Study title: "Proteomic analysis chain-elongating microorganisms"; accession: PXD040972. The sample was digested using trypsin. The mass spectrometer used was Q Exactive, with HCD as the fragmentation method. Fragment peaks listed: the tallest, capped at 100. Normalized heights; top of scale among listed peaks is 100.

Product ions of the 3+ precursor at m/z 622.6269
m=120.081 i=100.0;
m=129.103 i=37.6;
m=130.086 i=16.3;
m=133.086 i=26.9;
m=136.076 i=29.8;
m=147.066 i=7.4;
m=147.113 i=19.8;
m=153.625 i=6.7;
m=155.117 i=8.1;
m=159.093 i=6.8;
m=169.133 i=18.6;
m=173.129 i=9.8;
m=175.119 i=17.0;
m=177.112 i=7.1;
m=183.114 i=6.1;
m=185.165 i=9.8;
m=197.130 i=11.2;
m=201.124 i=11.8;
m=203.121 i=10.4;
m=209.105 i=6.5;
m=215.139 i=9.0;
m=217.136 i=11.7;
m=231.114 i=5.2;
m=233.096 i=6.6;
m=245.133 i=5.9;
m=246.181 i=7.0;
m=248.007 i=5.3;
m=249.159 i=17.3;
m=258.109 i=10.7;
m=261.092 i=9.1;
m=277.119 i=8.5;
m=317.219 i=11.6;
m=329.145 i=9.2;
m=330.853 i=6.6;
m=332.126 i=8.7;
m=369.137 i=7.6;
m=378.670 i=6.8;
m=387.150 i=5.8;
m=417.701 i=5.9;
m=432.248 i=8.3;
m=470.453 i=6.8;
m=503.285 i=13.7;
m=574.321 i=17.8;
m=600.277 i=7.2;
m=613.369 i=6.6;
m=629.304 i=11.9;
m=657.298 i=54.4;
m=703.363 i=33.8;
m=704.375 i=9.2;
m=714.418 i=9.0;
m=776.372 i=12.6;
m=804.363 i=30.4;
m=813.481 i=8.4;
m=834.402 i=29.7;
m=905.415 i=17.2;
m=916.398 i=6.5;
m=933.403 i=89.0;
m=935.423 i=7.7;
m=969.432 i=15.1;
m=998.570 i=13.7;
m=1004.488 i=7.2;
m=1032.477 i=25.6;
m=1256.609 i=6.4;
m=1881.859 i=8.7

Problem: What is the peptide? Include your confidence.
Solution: RAEENGFEVMEAADAVK
Probability correct: 0.99

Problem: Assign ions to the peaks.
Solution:
  120.081 imm. F
  129.103 y1-H2O+
  130.086 y1-NH3+
  147.113 y1+
  233.096 internal-ME-CO
  246.181 y2+
  258.109 internal-AAD
  261.092 internal-ME
  277.119 internal-FE
  317.219 y3+
  329.145 internal-AADA
  332.126 internal-MEA
  387.150 internal-EAAD
  417.701 y8++
  432.248 y4+
  503.285 y5+
  574.321 y6+
  600.277 b5+
  629.304 a6+
  657.298 b6+
  703.363 y7+
  776.372 a7+
  804.363 b7+
  834.402 y8+
  905.415 a8+
  933.403 b8+
  1032.477 b9+

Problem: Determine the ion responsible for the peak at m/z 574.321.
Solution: Peak m/z 574.321 -> y6+: the last 6 residues (AADAVK), charge 1+.

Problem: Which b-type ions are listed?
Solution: b5, b6, b7, b8 and b9.